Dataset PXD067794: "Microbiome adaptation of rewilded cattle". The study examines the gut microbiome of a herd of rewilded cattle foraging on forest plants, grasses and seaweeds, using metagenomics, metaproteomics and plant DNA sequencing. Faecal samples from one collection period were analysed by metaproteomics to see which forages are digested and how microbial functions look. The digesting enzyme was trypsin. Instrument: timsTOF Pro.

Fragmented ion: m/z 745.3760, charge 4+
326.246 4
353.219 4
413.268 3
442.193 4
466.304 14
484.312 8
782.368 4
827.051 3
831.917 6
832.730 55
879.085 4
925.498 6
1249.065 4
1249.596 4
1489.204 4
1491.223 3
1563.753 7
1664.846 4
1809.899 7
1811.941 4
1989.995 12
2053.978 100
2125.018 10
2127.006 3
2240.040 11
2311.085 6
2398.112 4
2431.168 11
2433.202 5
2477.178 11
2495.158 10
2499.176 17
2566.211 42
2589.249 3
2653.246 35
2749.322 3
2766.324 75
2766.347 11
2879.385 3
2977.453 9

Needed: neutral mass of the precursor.
The neutral mass is 2977.475 Da, from (m/z − 1.00728) × 4.

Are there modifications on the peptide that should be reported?
Yes. To be listed: oxidation on M12 and oxidation on M15.

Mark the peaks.
1563.753 y13; 831.917 y14^2; 1809.899 y15; 2053.978 y17; 2125.018 y18; 2240.040 y19; 2311.085 y20; 2398.112 y21; 2495.158 y22; 2566.211 y23; 2653.246 y24; 2766.324 y25; 2879.385 y26; 326.246 b3; 484.312 b5; 925.498 b10; 1989.995 y17-CH4SO; 2431.168 y22-CH4SO; 2477.178 y22-H2O; 2589.249 y24-CH4SO; 2749.322 y25-NH3; 466.304 b5-H2O; 442.193 internal-PSADA

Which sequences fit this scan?
VIISAPSADAPM(+15.99)FVM(+15.99)GVNHEKYNNTLK, 0.99